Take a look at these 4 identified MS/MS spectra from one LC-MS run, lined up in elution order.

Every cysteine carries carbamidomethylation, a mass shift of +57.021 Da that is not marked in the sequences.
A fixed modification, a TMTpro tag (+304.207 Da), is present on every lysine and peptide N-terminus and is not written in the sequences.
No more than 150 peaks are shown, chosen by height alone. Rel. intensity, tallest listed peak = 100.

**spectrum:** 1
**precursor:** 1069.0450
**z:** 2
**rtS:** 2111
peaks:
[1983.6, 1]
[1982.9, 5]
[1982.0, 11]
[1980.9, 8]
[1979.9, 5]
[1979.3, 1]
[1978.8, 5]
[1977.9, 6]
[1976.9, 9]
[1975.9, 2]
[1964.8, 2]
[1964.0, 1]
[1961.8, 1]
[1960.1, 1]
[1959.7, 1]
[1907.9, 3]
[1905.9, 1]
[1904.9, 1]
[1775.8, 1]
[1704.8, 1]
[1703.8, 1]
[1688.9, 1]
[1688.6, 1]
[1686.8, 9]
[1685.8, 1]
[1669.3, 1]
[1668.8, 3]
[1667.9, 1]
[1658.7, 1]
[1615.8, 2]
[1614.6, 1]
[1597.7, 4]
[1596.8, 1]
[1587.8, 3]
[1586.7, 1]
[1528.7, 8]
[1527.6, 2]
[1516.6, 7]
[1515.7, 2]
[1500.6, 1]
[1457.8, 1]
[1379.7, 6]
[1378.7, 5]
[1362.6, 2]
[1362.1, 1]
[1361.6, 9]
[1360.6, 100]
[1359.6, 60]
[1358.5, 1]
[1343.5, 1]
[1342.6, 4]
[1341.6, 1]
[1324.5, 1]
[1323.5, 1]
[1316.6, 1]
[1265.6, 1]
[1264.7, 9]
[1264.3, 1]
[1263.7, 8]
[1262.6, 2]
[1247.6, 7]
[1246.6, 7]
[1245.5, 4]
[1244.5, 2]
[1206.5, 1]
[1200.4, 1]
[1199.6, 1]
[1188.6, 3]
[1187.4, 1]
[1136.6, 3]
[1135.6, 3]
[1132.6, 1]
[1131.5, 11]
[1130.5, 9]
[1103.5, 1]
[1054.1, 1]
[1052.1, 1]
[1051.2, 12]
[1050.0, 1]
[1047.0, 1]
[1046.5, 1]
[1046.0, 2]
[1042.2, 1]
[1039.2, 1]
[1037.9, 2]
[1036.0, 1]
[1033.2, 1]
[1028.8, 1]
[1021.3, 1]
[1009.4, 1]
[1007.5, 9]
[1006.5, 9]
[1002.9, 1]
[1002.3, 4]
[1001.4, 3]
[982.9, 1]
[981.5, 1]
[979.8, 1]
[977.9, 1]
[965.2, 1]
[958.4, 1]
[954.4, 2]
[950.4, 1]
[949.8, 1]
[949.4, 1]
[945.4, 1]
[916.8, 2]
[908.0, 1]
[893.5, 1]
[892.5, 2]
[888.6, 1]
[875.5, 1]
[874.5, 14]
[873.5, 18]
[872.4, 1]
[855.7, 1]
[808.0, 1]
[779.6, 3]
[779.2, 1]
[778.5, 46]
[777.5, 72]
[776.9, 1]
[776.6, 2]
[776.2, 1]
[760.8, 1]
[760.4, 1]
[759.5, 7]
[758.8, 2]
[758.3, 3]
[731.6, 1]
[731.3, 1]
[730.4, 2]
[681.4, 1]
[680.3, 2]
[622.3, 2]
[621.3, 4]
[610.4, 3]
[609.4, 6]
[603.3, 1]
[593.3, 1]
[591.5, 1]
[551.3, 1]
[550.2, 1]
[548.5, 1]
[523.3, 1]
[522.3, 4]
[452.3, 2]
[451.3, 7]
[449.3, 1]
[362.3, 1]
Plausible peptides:
1) GSTAHDQEGGDPASAK at M+1 (95%)
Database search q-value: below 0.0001
Residues the ladder does not order: G1-A4, G9-D11, P12-A13, S14-A15
Identified fragments: 451.3 y1, 452.3 y1 M+1, 609.4 y3, 610.4 y3 M+1, 621.3 b4, 622.3 b4 M+1, 759.5 y5-H2O, 777.5 y5, 778.5 y5 M+1, 873.5 b6, 1001.4 b7, 1006.5 y8, 1130.5 b8, 1135.6 y9, 1246.6 y10-NH3, 1263.7 y10, 1342.6 b11-NH3, 1343.5 b11-NH3 M+1, 1359.6 b11, 1360.6 y11-H2O, 1378.7 y11, 1515.7 y12, 1527.6 b13, 1597.7 b14-NH3, 1668.8 b15-NH3

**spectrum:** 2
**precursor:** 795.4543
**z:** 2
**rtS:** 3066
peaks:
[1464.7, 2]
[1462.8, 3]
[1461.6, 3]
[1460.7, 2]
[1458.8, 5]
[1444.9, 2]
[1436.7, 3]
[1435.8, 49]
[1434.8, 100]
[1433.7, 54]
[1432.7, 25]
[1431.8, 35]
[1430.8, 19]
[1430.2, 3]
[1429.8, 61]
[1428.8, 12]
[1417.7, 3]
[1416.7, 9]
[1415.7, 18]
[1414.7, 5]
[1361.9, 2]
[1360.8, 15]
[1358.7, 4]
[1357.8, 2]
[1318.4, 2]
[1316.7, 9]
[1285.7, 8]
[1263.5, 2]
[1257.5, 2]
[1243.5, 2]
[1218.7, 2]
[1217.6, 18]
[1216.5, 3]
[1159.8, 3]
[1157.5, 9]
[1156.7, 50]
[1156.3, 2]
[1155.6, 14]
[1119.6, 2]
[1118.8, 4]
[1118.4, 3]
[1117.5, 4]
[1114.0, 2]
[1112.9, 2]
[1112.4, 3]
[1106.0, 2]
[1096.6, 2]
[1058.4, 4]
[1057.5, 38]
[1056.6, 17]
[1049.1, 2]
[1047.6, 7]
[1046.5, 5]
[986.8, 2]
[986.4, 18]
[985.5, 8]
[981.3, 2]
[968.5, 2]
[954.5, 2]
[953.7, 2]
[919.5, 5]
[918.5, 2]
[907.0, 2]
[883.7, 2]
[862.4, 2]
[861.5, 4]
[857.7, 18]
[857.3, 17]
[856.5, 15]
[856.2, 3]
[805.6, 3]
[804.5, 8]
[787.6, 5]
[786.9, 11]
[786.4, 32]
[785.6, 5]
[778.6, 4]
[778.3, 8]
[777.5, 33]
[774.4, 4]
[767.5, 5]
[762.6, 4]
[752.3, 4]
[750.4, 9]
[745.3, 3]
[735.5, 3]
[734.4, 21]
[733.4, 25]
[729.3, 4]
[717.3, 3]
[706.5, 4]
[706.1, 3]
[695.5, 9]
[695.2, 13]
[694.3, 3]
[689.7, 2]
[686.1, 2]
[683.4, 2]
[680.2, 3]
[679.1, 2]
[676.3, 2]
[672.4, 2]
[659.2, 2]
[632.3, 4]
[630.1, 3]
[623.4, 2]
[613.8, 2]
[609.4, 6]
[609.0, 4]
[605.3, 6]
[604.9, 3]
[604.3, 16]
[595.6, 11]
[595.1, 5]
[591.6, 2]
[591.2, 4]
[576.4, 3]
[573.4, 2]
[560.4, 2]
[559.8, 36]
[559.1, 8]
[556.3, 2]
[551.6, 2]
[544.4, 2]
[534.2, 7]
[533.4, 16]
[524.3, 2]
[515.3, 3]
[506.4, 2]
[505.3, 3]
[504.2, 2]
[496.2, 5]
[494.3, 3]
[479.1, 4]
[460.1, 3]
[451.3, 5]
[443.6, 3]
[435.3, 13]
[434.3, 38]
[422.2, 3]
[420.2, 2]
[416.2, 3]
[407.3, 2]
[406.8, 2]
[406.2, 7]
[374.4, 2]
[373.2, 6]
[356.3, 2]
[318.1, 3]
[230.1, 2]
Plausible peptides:
1) EVAEAGGQAVVVR at M+1 (95%)
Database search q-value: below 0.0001
Residues the ladder does not order: V11-R13
Identified fragments: 373.2 y3, 374.4 y3 M+1, 406.2 a1, 434.3 b1, 435.3 b1 M+1, 505.3 a2, 515.3 b2-H2O, 533.4 b2, 534.2 b2 M+1, 576.4 a3, 604.3 b3, 733.4 b4, 767.5 y8-H2O, 804.5 b5, 805.6 b5 M+1, 856.5 y9, 861.5 b6, 862.4 b6 M+1, 918.5 b7, 985.5 y10, 1046.5 b8, 1056.6 y11, 1117.5 b9, 1155.6 y12

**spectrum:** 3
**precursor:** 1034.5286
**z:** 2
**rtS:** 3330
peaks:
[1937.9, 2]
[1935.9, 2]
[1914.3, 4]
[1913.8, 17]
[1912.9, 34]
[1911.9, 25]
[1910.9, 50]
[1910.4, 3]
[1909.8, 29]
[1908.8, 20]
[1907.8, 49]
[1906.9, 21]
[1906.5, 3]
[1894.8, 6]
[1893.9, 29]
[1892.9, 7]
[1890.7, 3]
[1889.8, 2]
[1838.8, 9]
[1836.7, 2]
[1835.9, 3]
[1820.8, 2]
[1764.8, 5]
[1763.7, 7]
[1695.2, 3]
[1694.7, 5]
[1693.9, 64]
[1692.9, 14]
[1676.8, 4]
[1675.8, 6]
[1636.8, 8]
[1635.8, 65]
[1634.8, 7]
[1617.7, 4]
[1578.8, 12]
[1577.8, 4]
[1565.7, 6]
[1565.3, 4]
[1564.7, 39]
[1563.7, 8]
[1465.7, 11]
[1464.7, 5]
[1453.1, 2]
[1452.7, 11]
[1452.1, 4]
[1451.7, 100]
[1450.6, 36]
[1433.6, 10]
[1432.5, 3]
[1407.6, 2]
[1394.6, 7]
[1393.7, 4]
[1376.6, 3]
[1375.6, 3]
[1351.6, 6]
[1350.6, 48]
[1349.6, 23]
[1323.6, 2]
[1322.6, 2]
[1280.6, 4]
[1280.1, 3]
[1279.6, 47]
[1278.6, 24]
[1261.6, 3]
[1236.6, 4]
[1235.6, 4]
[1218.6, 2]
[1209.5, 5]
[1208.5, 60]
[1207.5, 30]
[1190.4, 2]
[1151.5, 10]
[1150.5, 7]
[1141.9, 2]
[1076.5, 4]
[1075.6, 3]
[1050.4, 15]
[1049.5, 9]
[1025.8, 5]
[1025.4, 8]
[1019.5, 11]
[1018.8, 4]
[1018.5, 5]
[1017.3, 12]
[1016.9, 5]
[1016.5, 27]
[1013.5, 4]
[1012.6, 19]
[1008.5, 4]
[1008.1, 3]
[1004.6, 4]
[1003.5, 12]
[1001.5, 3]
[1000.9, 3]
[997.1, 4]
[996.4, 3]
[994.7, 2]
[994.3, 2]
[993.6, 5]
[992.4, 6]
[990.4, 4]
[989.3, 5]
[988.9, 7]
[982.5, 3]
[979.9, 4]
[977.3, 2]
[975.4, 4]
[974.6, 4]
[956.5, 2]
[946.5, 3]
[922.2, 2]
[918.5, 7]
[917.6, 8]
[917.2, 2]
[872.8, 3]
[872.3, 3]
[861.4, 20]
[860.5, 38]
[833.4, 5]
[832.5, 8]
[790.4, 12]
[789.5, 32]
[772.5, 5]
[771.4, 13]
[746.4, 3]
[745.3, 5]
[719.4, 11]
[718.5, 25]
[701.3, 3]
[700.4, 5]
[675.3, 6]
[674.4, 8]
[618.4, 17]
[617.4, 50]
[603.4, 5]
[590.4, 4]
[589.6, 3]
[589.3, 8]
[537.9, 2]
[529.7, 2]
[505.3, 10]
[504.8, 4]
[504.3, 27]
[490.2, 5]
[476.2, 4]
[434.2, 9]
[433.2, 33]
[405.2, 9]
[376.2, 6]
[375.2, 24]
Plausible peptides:
1) QAITAAGTGCSAALDAER at M+1 (99%)
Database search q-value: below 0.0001
Residues the ladder does not order: A16-E17
Identified fragments: 375.2 y3, 376.2 y3 M+1, 405.2 a1, 433.2 b1, 434.2 b1 M+1, 476.2 a2, 490.2 y4, 504.3 b2, 603.4 y5, 617.4 b3, 618.4 b3 M+1, 674.4 y6, 700.4 b4-H2O, 701.3 b4-H2O M+1, 718.5 b4, 719.4 b4 M+1, 771.4 b5-H2O, 789.5 b5, 790.4 b5 M+1, 832.5 y8 or a6, 860.5 b6, 861.4 b6 M+1, 917.6 b7, 992.4 y9, 993.6 y9 M+1, 1001.5 b8-NH3, 1049.5 y10, 1075.6 b9, 1150.5 y11, 1207.5 y12, 1218.6 b10-NH3, 1235.6 b10, 1236.6 b10 M+1, 1261.6 y13-NH3, 1278.6 y13, 1322.6 b11, 1323.6 b11 M+1, 1349.6 y14, 1375.6 b12-H2O, 1376.6 b12-NH3, 1393.7 b12, 1433.6 y15-NH3, 1450.6 y15, 1464.7 b13, 1563.7 y16, 1577.8 b14, 1617.7 y17-NH3, 1634.8 y17, 1675.8 b15-NH3, 1676.8 b15-NH3 M+1, 1692.9 b15, 1892.9 b17

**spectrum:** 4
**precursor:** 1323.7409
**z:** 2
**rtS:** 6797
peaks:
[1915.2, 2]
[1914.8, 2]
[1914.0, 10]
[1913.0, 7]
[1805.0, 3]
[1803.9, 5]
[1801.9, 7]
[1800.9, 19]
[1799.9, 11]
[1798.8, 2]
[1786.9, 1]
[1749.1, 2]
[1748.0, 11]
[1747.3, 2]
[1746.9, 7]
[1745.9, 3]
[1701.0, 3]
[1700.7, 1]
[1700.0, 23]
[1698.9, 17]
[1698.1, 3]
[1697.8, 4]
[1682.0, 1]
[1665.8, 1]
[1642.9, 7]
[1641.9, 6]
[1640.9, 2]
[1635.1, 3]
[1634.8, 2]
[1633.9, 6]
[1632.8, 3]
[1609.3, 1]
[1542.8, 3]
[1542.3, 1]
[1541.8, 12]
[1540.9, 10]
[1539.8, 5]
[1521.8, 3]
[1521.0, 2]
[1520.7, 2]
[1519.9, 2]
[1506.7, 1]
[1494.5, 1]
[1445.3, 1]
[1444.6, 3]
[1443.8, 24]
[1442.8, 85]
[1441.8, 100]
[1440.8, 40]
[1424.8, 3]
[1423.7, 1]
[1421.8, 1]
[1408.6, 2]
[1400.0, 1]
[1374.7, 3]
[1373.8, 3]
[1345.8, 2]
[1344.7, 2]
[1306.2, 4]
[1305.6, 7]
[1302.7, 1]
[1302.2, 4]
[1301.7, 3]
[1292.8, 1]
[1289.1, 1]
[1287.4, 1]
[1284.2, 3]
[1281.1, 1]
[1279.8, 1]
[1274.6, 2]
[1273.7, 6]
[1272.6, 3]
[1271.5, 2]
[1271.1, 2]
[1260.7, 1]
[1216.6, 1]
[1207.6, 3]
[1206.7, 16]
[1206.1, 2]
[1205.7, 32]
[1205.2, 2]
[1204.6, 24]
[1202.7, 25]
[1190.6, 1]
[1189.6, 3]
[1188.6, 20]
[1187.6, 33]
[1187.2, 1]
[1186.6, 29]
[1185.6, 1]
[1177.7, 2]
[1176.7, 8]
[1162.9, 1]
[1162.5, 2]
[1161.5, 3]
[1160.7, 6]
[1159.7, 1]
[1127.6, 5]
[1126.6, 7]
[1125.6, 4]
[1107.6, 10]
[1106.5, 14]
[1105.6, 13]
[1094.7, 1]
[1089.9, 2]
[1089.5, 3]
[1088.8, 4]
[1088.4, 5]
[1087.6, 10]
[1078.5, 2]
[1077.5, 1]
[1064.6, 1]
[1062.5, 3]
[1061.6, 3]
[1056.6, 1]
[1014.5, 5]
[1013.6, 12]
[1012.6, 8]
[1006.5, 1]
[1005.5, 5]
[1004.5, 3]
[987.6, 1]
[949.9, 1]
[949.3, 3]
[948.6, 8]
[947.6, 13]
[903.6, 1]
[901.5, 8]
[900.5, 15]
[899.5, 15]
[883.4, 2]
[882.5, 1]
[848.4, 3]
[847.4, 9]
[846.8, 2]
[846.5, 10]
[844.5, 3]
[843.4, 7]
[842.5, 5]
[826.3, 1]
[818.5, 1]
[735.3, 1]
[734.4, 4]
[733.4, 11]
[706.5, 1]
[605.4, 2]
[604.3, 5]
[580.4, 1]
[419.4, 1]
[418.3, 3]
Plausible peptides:
1) LGEELTGTVPAFLLGPWIEAAR at M+2 (99%)
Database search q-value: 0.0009
Residues the ladder does not order: G2-E3, A11-F12, P16-R22
Identified fragments: 418.3 b1, 419.4 b1 M+1, 604.3 b3, 605.4 b3 M+1, 733.4 b4, 734.4 b4 M+1, 842.5 y7, 846.5 b5, 899.5 y8, 900.5 y17(2+), 947.6 b6, 948.6 b6 M+1, 1004.5 b7, 1012.6 y9, 1087.6 b8-H2O, 1088.4 b8-H2O M+1, 1105.6 b8, 1125.6 y10, 1176.7 a9, 1186.6 b9-H2O, 1187.6 b9-NH3, 1188.6 b9-NH3 M+1, 1204.6 b9, 1273.7 a10, 1301.7 b10, 1440.8 y13, 1521.8 y14-H2O, 1539.8 y14, 1632.8 b13, 1640.9 y15, 1745.9 b14

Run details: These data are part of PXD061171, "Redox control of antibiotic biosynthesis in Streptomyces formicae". Material from Streptomyces formicae was analysed. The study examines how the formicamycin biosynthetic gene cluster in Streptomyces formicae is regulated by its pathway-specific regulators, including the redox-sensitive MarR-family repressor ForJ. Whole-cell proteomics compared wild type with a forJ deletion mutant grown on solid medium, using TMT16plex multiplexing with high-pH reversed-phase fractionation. The protease here was trypsin. Instrument: Orbitrap Eclipse, CID. The fragment scans are low resolution (about ±0.5 m/z).